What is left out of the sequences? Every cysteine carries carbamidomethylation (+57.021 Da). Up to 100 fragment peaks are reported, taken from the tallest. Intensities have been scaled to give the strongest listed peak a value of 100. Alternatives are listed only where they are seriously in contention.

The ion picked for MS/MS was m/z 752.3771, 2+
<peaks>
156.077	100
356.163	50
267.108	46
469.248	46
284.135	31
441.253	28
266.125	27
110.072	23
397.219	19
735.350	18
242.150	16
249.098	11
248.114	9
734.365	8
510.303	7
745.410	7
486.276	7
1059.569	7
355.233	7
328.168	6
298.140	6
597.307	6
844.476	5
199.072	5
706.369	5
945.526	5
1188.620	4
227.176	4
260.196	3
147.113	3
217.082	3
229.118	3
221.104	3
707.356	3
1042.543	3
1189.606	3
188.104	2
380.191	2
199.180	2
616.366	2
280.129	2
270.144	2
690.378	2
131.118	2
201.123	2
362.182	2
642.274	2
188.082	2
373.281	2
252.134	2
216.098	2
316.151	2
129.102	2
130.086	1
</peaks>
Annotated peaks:
147.113 y1 +K
260.196 y2 +L
373.281 y3 +I
616.366 y5 +NE
745.410 y6 +E
844.476 y7 +V
945.526 y8 +T
1059.569 y9 +N
1188.620 y10 +E
217.082 b2 +ES
316.151 b3 +V
129.102 y1-H2O
130.086 y1-NH3
1042.543 y9-NH3
199.072 b2-H2O
298.140 b3-H2O
642.274 b6-H2O
Shortlist:
#1 ESVENTVENEILK, 90%
Molecular formula: C63H106N16O26
Monoisotopic mass: 1502.7464 Da
Error: -4.5 ppm
From protein: Icarapin-like (PSYICH_LOCUS4797, A0A9P0CR98)
Location: 181-193

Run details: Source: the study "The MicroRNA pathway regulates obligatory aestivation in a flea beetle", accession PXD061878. The sample comes from Psylliodes chrysocephalus. Sample details: material: whole body, adult females (pool of 4). The sample was digested using trypsin. Spectra from Q Exactive, fragmentation method HCD.